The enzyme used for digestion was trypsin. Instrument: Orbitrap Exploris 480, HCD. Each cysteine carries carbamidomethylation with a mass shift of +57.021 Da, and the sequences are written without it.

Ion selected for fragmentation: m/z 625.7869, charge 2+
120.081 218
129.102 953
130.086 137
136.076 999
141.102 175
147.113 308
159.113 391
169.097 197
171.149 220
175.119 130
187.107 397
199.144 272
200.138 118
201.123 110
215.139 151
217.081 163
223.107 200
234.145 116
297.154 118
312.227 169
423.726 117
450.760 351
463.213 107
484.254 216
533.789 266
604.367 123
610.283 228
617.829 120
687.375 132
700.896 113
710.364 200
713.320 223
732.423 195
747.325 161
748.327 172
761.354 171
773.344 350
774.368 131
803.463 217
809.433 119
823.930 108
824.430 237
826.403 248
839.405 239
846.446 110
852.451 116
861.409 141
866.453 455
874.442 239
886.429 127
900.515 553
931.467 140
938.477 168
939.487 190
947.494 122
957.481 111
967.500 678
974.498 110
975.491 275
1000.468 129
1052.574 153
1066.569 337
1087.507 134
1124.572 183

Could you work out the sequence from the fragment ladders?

Precursor: m/z 625.7869; charge: 2+; neutral mass: 1249.559 Da.

y series | from C-terminus | start H2O + H+ (19.018):
y1 147.113: +128.095 = K
y2 234.145: +87.032 = S
y4 463.213: +229.068 = possibly D + N
y5 610.283: +147.070 = F
y6 773.344: +163.061 = Y
y7 886.429: +113.085 = L/I
y8 1000.468: +114.039 = N
y9 1087.507: +87.039 = S
Last y ion to MH+: 163.06 = Y

The steps fix YSNLYF{229.068}SK, where a mass stands for residues that they leave open. Mass does not tell L from I, so L stands for either.

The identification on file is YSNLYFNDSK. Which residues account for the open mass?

ND accounts for the 229.068 gap (calc. 229.070).
Total: 1249.562 Da calculated, 1249.559 Da from the precursor.

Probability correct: 99%
Fragment assignments: 147.11 y1 | 234.15 y2 | 463.21 y4 | 610.28 y5 | 773.34 y6 | 886.43 y7 | 1000.47 y8 | 1087.51 y9 | 129.10 y1-H2O | 130.09 y1-NH3 | 223.11 a2 | 120.08 imm. F | 136.08 imm. Y
Probable co-eluting peptide: VVLLLGDEHQK, charge 2, m/z 625.86; its peaks: 199.14 b2 | 312.23 b3 | 713.32 y6 | 826.40 y7 | 939.49 y8 | 1052.57 y9